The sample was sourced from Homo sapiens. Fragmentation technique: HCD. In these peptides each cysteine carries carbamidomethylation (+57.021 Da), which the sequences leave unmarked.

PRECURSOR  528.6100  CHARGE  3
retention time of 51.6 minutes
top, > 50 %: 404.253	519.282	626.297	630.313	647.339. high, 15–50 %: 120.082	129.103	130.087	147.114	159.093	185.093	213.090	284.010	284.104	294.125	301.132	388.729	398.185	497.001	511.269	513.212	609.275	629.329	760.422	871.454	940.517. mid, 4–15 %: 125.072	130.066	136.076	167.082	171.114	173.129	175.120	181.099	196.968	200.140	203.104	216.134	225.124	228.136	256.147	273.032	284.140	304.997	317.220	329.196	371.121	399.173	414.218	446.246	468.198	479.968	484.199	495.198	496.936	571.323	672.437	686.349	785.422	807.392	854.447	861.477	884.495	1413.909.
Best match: DPWNLPTLQDSGIK (prob. 99%)
PTMs: none
Molecular formula: C71H110N18O23
Calculated mass: 1582.7991 Da
Cleavages seen: 11 of 13
Observed mass: 1582.808 Da
Peak annotations: 147.114 y1, 317.220 y3, 404.253 y4, 519.282 y5, 647.339 y6, 760.422 y7, 861.477 y8, 213.090 b2, 399.173 b3, 513.212 b4, 626.297 b5, 129.103 y1-H2O, 130.087 y1-NH3, 629.329 y6-H2O, 630.313 y6-NH3, 940.517 y9-H2O, 495.198 b4-H2O, 609.275 b5-NH3, 185.093 a2, 171.114 int. GI, 200.140 int. NL-CO, 228.136 int. NL, 256.147 int. PW-CO, 284.140 int. PW, 301.132 int. WN, 398.185 int. PWN, 414.218 int. WNL, 511.269 int. PWNL, 159.093 immonium W